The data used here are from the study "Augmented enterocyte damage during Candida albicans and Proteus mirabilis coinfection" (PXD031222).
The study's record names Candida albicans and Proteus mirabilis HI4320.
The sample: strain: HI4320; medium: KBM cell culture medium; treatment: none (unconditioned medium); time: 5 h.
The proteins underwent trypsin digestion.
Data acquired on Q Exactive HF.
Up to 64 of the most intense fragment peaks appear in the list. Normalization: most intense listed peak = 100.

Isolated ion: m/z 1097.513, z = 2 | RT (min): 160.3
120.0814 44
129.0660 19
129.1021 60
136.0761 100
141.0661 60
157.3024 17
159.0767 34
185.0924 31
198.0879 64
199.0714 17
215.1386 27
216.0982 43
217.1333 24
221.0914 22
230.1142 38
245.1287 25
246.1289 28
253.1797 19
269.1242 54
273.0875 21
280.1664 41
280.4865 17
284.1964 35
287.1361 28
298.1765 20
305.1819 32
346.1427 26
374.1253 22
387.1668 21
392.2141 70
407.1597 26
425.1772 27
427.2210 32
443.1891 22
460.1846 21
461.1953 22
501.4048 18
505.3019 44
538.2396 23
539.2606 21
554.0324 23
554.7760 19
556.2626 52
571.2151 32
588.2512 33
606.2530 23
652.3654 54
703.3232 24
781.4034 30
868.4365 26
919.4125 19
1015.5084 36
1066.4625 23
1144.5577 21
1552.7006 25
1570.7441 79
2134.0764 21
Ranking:
1. GTQSSYPSIEEFSEFLSSAK (confidence 0.99)
Molecular formula: C97H144N22O36
Monoisotopic mass: 2193.0114 Da
Explained intensity: 63%
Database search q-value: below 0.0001
Protein match: Deoxyribokinase (deoK, B4F2S6)
Location: 287-306
Protein's organism: Proteus mirabilis
Residues the ladder does not order: G1-T2, P7-E10, S18-K20
Annotated peaks:
120.0814 44 imm(F)
129.0660 19 unknown
129.1021 60 y1-H2O
136.0761 100 imm(Y)
141.0661 60 b2-H2O
157.3024 17 unknown
159.0767 34 b2
185.0924 31 int(PS)
198.0879 64 int(QS-H2O)
199.0714 17 unknown
215.1386 27 unknown
216.0982 43 int(QS)
217.1333 24 unknown
221.0914 22 unknown
230.1142 38 int(TQ)
245.1287 25 unknown
246.1289 28 unknown
253.1797 19 unknown
269.1242 54 b3-H2O
273.0875 21 unknown
280.1664 41 int(PSI-H2O)
280.4865 17 unknown
284.1964 35 unknown
287.1361 28 b3
298.1765 20 int(PSI)
305.1819 32 y3
346.1427 26 unknown
374.1253 22 unknown
387.1668 21 unknown
392.2141 70 y4
407.1597 26 unknown
425.1772 27 unknown
427.2210 32 int(PSIE)
443.1891 22 b5-H2O
460.1846 21 unknown
461.1953 22 b5
501.4048 18 unknown
505.3019 44 y5
538.2396 23 unknown
539.2606 21 unknown
554.0324 23 unknown
554.7760 19 unknown
556.2626 52 int(PSIEE)
571.2151 32 unknown
588.2512 33 unknown
606.2530 23 b6-H2O
652.3654 54 y6
703.3232 24 unknown
781.4034 30 y7
868.4365 26 y8
919.4125 19 unknown
1015.5084 36 y9
1066.4625 23 unknown
1144.5577 21 y10
1552.7006 25 unknown
1570.7441 79 y14
2134.0764 21 unknown